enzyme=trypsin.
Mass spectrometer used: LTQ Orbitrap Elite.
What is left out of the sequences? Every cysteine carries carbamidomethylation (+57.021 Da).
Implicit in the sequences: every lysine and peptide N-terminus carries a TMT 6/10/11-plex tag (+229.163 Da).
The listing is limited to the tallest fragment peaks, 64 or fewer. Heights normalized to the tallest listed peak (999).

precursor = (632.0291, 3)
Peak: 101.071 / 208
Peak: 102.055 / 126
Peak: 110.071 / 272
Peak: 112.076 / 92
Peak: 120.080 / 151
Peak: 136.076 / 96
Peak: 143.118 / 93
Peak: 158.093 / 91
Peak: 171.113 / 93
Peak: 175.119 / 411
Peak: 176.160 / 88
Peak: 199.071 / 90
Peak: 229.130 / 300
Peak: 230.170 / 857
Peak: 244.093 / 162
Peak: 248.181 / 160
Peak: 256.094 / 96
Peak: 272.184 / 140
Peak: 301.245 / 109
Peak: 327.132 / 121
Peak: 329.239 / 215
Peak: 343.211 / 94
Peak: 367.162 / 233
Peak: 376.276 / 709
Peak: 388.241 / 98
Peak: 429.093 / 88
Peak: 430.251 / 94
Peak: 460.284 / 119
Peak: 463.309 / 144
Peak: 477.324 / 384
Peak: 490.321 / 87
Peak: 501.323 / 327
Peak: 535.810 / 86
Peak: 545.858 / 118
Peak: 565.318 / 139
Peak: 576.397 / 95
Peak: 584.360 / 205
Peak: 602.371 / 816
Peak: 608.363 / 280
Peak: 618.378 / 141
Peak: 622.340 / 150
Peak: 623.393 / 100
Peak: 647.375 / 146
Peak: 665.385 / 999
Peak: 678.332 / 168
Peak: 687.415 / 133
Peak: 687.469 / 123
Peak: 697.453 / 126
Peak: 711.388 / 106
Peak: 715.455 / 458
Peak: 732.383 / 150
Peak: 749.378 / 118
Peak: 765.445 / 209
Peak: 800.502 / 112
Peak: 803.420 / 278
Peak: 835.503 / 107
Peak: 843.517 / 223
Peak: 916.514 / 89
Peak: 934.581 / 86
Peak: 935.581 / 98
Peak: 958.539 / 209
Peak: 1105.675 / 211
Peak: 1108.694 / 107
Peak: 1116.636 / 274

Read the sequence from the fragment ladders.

A precursor at m/z 632.0291 with charge 3+ means a neutral mass of 1893.065 Da.

y series, C-terminal end first, starting from the mass of water plus a proton (19.018):
y1 376.276: +357.258 = K(+229.16)
y2 477.324: +101.048 = T
y3 608.363: +131.039 = M
y4 665.385: +57.022 = G
From the last y ion to the whole peptide (MH+): 1228.69 = residues left unassigned

b ions: N-terminus first, starting mass one proton (1.007):
b2 388.241: +387.234 = a mass that would fit A + S, or G + T, after taking off the terminal +229.16
b3 501.323: +113.082 = L/I
b4 602.371: +101.048 = T
b5 715.455: +113.084 = L/I
b6 843.517: +128.062 = Q
b7 958.539: +115.022 = D

Joining the ladders at b 958.539 and y 665.385: 271.16 = residues left unassigned

Putting the steps together: <387.234>LTLQD<271.16>GMTK. This is not a full sequence. Leu and Ile weigh the same, so both are written L.

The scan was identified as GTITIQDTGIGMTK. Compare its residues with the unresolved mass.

(+229.16)-GT weighs 387.232, for the gap of 387.234.
TGI weighs 271.153, for the gap of 271.16.
Peptide mass: 1893.065 Da (calculated).

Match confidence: 99%
Fragment matches:
y4+	665.385
whole tag	230.170
b4+	602.371
y1+	376.276
b5+	715.455
y2+	477.324
b3+	501.323
y3+	608.363
b6+	843.517
b7+	958.539
Imm-Q	101.071
b4-H2O+	584.360
y4-H2O+	647.375
b2+	388.241